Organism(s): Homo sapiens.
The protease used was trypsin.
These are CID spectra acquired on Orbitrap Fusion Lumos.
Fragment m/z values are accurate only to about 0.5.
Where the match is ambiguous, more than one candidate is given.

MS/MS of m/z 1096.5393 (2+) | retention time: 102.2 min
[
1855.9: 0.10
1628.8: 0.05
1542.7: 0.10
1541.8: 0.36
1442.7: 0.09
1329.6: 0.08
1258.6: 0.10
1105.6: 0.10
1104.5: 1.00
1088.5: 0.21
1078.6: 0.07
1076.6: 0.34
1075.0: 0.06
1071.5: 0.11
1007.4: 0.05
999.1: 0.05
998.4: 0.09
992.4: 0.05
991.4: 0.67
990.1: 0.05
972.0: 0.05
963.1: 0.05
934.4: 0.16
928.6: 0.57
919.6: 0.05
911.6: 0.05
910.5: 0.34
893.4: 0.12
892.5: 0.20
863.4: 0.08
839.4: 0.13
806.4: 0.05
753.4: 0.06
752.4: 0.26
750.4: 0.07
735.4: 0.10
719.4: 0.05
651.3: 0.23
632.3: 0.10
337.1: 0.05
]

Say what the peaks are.
y3 +SAC(+57.02) 337.1; y6 +SNI 651.3; y7 +V 750.4; y8 +L 863.4; y10 +PQ 1088.5; y12 +GI 1258.6; b4 632.3; b5 +S 719.4; b6 +S 806.4; b7 +Q 934.4; b9 +GI 1104.5; b11 +PQ 1329.6; b12 +L 1442.7; b13 +V 1541.8; b14 +S 1628.8; b16 +NI 1855.9; y10-NH3 1071.5; y9 or b8 991.4; b9 M+1 1105.6

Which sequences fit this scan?
  (+229.16)-EGTDSSQGIPQLVSNISAC(+57.02) (almost certain)

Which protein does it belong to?
T-complex protein 1 subunit eta (CCT7, Q99832), residues 11 to 29.

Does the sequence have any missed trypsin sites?
None.